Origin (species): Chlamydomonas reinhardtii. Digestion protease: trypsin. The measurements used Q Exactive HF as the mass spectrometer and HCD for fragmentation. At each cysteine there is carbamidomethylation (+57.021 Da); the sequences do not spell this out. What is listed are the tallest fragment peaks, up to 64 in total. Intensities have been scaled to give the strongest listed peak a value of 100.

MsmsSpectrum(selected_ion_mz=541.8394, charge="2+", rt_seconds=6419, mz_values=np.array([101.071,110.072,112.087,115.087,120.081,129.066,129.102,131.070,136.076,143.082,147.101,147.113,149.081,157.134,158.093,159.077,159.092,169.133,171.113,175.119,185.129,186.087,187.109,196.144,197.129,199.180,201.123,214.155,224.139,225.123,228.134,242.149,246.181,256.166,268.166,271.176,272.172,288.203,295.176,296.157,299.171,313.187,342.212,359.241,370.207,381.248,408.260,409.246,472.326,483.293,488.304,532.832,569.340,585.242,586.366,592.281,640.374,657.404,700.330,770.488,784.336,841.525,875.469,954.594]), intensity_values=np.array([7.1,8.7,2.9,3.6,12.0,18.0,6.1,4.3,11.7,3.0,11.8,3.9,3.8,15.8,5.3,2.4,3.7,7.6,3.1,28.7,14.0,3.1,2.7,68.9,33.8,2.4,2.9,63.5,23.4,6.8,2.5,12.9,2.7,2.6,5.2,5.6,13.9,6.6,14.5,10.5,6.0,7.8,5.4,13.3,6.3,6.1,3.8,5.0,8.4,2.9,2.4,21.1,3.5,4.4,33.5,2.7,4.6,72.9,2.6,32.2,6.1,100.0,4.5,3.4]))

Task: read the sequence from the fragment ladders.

Neutral mass 1081.664 Da (precursor m/z 541.8394, 2+).

From the C-terminus, the y series, with water plus one proton (19.018) as its origin:
y1 175.119: +156.101 = R
y2 288.203: +113.084 = L/I
y3 359.241: +71.038 = A
y4 472.326: +113.085 = L/I
y5 586.366: +114.040 = N
y6 657.404: +71.038 = A
y7 770.488: +113.084 = L/I
y8 841.525: +71.037 = A
The last y ion falls 241.15 short of MH+, which corresponds to a gap that fits L/I + Q (order open)

b ions read from the N-terminal end; the starting point is a proton (1.007):
b2 242.149: +241.142 = a gap that fits L/I + Q (order open)
b3 313.187: +71.038 = A

Reading, N- to C-terminus: <241.142>ALANLALR (unresolved stretches are given as masses). L stands for leucine or isoleucine, which have the same mass.

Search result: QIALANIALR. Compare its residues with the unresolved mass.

241.142 Da is QI, whose residues add up to 241.143.
Total: 1081.661 Da calculated, 1081.664 Da from the precursor.

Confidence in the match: 0.99
Interpreted peaks: 841.53 is y_8, 657.40 is y_6, 214.16 is a_2, 586.37 is y_5, 770.49 is y_7, 175.12 is y_1, 224.14 is b_2-H2O, 532.83 is precursor-H2O 2+, 157.13 is internal IA-CO, 295.18 is b_3-H2O, 185.13 is internal IA, 359.24 is y_3, 242.15 is b_2, 296.16 is b_3-NH3, 472.33 is y_4, 313.19 is b_3, 101.07 is a_1, 225.12 is b_2-NH3, 288.20 is y_2, 370.21 is internal ALAN, 299.17 is internal LAN, 271.18 is y_2-NH3, 342.21 is y_3-NH3, 158.09 is y_1-NH3, 409.25 is b_4-NH3, 640.37 is y_6-NH3, 408.26 is b_4-H2O, 569.34 is y_5-NH3, 186.09 is internal AN, 112.09 is immonium R-NH3, 256.17 is internal ALA, 228.13 is internal NI